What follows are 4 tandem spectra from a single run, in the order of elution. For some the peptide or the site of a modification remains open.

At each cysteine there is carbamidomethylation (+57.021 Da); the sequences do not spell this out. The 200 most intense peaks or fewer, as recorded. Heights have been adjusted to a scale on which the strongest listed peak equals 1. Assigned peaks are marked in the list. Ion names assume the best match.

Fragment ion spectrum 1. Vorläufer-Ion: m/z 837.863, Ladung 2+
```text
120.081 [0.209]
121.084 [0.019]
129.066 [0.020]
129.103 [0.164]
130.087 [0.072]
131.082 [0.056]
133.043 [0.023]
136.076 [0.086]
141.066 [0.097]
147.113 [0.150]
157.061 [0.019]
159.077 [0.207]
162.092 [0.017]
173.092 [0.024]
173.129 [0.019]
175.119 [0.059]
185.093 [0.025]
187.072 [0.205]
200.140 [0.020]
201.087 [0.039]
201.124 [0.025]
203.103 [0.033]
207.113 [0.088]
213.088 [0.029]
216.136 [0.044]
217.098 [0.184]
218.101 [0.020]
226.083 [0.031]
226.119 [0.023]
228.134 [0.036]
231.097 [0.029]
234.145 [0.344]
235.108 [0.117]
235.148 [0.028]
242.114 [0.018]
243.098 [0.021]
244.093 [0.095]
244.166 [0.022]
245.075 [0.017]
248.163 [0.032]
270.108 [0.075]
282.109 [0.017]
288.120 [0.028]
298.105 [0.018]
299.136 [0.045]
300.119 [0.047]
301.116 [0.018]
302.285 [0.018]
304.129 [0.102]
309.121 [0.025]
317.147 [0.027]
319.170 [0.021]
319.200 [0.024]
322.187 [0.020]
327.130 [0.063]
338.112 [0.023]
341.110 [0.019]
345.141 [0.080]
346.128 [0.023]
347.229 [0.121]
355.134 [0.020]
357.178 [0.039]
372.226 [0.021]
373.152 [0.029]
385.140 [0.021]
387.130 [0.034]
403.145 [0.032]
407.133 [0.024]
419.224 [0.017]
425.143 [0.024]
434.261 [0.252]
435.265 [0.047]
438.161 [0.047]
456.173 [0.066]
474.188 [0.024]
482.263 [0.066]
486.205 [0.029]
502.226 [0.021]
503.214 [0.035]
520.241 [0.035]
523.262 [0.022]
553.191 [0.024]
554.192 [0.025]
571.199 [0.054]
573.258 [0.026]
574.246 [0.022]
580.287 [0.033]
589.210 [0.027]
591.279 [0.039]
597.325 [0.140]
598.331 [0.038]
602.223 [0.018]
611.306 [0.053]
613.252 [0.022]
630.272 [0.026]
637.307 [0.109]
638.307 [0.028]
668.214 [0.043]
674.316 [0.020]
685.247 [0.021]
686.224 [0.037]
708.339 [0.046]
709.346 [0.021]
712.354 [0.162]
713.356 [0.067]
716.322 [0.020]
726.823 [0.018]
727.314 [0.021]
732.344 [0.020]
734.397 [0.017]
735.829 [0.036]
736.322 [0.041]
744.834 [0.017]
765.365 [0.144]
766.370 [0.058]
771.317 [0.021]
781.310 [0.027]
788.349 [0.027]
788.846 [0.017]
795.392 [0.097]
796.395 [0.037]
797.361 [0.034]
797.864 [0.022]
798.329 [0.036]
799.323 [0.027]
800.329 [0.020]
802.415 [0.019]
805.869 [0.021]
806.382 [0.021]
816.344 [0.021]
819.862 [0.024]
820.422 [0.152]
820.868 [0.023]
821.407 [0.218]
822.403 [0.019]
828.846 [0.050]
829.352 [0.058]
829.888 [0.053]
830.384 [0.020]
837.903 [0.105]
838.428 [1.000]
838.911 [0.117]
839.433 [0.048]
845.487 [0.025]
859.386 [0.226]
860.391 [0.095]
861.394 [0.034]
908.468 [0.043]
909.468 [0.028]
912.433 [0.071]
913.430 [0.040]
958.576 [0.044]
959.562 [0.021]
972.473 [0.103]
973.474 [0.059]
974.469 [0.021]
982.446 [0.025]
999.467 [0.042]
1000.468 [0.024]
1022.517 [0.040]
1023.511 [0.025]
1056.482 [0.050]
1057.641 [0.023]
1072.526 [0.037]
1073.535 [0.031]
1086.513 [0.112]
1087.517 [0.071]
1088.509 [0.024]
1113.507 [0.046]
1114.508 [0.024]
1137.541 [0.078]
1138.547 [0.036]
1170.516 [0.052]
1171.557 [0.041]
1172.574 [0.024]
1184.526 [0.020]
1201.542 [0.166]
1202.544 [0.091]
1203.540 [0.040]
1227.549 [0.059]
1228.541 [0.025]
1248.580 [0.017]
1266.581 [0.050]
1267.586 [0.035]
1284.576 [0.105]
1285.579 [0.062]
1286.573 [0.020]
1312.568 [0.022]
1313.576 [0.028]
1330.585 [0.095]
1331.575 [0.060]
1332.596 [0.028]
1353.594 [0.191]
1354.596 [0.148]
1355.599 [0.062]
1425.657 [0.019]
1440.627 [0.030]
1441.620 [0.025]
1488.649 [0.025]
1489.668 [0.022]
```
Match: unknown

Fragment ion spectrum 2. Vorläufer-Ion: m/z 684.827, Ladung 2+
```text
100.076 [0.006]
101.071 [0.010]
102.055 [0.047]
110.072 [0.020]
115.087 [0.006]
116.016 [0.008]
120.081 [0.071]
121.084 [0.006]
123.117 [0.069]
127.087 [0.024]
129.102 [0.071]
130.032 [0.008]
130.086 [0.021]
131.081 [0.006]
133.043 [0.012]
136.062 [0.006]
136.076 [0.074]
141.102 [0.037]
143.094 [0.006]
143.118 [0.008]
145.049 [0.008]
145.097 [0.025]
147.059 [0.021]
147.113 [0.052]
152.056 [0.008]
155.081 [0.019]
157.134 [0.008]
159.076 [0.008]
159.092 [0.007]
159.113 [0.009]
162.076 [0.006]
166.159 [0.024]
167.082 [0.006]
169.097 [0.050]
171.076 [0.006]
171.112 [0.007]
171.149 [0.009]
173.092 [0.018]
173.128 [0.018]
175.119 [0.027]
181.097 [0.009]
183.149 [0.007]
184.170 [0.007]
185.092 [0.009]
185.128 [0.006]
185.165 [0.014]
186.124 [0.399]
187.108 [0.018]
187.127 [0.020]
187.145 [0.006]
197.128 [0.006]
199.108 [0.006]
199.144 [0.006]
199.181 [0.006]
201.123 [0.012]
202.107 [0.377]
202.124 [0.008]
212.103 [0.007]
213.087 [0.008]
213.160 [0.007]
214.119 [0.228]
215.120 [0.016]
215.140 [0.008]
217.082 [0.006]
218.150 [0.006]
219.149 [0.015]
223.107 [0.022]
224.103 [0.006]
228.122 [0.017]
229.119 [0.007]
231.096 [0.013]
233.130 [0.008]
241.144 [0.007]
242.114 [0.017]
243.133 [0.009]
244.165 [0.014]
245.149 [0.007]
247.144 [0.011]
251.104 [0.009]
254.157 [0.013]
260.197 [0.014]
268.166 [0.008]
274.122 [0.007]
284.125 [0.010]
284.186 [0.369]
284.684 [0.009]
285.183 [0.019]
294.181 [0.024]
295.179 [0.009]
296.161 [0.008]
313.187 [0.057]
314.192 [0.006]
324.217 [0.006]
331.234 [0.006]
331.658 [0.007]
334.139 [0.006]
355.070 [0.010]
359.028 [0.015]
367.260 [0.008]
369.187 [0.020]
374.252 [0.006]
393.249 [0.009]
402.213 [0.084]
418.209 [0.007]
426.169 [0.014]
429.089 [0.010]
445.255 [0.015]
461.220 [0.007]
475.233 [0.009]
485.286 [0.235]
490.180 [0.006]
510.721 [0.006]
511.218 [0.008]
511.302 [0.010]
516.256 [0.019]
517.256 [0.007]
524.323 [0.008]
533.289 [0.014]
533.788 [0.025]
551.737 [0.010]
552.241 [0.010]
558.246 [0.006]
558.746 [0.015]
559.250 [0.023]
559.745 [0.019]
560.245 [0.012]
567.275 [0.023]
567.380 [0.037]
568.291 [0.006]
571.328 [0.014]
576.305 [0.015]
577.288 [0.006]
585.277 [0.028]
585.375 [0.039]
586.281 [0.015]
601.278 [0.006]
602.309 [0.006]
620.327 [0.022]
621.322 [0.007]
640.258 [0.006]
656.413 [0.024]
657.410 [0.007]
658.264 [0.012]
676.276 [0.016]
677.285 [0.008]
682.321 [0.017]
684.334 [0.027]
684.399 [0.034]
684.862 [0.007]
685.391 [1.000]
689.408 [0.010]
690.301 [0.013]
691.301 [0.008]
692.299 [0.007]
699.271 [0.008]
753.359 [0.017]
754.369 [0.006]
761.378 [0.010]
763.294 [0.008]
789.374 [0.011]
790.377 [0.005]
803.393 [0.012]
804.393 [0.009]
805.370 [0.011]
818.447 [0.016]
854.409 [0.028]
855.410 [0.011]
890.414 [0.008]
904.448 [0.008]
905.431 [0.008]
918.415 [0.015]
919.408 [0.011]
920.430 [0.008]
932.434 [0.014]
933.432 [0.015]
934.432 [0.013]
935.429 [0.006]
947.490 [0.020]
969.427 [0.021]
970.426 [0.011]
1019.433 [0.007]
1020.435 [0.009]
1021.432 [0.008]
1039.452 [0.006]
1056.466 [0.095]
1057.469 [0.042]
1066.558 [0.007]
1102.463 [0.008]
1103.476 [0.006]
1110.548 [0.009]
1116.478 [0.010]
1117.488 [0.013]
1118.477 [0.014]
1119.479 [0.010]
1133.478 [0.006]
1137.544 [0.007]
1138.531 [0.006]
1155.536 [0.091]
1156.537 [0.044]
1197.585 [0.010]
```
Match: no peptide assigned

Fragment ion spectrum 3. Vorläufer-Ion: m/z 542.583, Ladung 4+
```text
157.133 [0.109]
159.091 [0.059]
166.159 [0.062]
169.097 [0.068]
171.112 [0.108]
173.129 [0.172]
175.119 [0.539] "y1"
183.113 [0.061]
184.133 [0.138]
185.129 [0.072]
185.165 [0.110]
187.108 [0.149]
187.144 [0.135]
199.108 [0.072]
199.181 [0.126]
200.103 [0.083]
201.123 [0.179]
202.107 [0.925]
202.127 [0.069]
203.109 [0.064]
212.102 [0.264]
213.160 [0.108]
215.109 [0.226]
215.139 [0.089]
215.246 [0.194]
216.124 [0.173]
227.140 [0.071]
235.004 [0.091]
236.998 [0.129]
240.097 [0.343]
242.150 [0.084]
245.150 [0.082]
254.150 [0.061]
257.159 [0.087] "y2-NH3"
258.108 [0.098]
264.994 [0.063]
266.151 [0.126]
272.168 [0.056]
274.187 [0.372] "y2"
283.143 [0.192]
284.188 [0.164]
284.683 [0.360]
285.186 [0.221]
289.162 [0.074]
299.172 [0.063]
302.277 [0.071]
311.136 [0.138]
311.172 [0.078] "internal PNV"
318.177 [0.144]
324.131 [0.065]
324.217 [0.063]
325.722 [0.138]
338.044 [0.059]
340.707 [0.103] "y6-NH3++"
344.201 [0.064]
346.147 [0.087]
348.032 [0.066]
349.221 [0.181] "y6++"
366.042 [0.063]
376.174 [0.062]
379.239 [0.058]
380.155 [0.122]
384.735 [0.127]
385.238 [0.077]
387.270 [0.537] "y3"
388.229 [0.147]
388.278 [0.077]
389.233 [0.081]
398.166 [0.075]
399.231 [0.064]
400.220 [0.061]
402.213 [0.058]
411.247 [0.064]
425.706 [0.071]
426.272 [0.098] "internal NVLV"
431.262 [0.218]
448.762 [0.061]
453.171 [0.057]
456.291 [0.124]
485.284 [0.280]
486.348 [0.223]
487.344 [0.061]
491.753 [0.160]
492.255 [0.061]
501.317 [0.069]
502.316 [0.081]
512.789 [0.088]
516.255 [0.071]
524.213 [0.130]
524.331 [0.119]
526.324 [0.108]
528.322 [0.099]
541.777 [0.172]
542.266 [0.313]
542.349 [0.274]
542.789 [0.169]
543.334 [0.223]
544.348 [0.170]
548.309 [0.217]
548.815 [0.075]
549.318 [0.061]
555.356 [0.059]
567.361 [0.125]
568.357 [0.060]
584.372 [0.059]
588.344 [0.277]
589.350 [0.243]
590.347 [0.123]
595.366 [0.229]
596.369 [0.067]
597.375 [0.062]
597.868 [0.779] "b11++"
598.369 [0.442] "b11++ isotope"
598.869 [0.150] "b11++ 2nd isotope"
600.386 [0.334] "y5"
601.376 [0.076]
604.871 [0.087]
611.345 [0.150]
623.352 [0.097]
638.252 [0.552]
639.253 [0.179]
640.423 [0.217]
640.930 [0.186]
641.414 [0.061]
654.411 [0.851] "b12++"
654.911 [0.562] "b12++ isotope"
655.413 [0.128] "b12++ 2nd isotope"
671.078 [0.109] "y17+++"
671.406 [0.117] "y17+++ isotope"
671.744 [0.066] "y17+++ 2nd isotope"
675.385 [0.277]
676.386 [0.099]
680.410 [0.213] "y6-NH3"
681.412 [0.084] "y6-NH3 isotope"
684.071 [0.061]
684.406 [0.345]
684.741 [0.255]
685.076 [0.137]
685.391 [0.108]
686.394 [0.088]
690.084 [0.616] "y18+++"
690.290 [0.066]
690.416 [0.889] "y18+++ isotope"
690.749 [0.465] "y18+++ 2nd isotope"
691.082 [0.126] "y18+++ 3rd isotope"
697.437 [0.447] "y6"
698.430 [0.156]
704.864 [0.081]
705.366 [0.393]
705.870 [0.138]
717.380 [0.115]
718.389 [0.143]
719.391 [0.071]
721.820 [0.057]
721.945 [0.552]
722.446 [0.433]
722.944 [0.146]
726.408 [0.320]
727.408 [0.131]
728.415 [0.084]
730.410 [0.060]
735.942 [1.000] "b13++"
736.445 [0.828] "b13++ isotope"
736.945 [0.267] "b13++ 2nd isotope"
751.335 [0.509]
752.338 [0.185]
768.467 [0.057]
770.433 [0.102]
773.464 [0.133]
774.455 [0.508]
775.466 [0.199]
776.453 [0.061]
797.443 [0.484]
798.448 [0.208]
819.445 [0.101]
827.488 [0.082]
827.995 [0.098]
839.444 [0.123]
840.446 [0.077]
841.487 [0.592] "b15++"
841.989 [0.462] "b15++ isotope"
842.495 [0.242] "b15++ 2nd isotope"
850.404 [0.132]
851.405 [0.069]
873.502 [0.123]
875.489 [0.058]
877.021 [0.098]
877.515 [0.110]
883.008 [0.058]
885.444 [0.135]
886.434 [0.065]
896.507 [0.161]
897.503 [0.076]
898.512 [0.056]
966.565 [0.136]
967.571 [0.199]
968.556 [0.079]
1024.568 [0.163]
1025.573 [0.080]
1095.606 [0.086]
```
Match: VGSLAVRRLLELYPNVLVR
Confidence: 0.98
Source protein: NAD(P)-binding domain-containing protein (Esi_0120_0054, D7FIH3)

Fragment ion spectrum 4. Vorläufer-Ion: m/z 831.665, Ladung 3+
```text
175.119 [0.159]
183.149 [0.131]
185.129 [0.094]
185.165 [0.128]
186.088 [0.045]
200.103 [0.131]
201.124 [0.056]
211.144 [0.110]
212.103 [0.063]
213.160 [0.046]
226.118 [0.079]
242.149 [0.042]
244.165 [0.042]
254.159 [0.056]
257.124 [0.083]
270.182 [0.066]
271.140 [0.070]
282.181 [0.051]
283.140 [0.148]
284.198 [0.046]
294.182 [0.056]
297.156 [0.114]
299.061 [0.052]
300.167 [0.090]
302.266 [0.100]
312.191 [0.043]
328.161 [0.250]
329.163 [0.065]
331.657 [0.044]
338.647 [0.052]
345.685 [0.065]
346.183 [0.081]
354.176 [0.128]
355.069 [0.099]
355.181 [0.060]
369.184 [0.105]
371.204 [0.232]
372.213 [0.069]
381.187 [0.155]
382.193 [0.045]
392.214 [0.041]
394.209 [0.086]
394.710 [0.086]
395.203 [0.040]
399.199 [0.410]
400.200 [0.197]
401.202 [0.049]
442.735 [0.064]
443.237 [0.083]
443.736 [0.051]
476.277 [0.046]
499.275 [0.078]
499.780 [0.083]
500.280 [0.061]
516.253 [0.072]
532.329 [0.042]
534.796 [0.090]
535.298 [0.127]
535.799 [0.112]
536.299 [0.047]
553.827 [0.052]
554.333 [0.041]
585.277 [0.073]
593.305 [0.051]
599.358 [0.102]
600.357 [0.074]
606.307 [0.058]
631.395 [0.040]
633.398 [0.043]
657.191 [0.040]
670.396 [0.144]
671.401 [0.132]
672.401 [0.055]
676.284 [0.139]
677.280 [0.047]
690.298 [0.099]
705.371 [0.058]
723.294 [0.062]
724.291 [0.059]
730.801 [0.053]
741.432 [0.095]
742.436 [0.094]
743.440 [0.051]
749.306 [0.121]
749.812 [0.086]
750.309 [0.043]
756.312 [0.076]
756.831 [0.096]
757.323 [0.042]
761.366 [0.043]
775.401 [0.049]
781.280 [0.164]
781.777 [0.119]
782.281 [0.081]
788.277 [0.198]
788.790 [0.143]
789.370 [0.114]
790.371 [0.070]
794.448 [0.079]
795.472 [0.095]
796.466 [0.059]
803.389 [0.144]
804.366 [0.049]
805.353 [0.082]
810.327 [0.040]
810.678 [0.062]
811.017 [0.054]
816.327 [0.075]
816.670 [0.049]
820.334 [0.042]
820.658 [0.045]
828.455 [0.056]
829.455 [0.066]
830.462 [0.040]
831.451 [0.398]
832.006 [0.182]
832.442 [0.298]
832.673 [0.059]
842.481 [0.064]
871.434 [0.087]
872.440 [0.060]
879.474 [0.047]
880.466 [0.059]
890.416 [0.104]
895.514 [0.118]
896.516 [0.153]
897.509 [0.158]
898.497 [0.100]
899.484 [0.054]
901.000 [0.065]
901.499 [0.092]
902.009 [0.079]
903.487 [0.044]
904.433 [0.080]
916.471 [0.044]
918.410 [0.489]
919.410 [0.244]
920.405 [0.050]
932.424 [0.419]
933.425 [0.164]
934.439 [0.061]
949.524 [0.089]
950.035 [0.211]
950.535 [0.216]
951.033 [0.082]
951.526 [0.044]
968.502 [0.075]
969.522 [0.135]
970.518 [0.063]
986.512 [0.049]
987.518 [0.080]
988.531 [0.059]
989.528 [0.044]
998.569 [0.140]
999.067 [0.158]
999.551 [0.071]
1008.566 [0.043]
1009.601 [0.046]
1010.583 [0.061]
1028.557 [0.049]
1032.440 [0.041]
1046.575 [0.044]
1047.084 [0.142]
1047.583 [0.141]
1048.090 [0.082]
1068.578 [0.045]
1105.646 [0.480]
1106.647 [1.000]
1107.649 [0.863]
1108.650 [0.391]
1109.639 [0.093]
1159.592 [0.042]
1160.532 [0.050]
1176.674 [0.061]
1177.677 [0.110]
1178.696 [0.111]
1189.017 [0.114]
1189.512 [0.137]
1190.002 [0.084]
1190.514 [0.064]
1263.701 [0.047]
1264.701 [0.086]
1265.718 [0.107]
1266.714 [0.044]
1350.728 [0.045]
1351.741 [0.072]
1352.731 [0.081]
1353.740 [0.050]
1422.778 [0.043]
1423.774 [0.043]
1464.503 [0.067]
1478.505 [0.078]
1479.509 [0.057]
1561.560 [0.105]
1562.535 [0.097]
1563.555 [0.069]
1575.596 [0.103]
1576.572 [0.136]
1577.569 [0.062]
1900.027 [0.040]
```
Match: no peptide assigned
Several fragments fit a peptide of similar m/z: AAGAGAPPPPPLAASSAPLTYVMLLR/3 at m/z 830.46, with y1 175.119, b3 200.103, b4 271.140, b5 328.161, b6 399.199, y4 532.329, b8 593.305, y5 631.395, b13 1068.578, y9 1105.646, y10 1176.674

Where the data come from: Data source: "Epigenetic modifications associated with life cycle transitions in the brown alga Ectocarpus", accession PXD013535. The origin of the sample is Ectocarpus siliculosus. Experimental condition: strain: Ec32; material: histones from isolated nuclei; extract: acid-extracted histones, SDS-PAGE gel band, protease digest. Proteins were subjected to digestion with trypsin. Fragmentation by HCD; spectra measured on Q Exactive HF-X.